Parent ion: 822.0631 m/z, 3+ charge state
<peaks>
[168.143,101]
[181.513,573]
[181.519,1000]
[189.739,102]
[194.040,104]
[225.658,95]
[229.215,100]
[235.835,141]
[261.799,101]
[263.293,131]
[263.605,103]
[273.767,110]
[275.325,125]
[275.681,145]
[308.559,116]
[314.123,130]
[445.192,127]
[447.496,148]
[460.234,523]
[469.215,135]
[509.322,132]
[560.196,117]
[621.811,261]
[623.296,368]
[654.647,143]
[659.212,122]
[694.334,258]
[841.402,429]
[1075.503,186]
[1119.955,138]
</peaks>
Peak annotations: {"460.234": "y4", "621.811": "b12(2+)", "623.296": "y5", "694.334": "y6", "841.402": "y7", "1075.503": "y9"}
Best hit: GVLRPGEAETMTFSFFAYPGMR
ID confidence: 0.90
Modifications: none
Elemental formula: C112H166N28O31S2
Monoisotopic mass: 2463.1715 Da
Mass error: -1.6 ppm
Bonds covered: 6 of 21
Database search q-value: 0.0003
Stretches of unproven order: G1-T12, S14-F15, P19-R22

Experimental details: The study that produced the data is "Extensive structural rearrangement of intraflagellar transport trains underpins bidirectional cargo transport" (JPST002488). The biological material was derived from Chlamydomonas reinhardtii. Conditions of this sample: strain: CC-4422 (dhc1b-3, mt+); genotype: dhc1b-3 temperature-sensitive dynein-2 heavy chain mutant; material: cilia; treatment: 34 °C for 10 hours, in situ DSSO cross-linking; medium: Tris-acetate-phosphate (TAP); extract: DSSO cross-linked peptides, size exclusion chromatography fraction; fraction: SEC C4. The enzyme used for digestion was trypsin. The instrument in this experiment was Orbitrap Eclipse.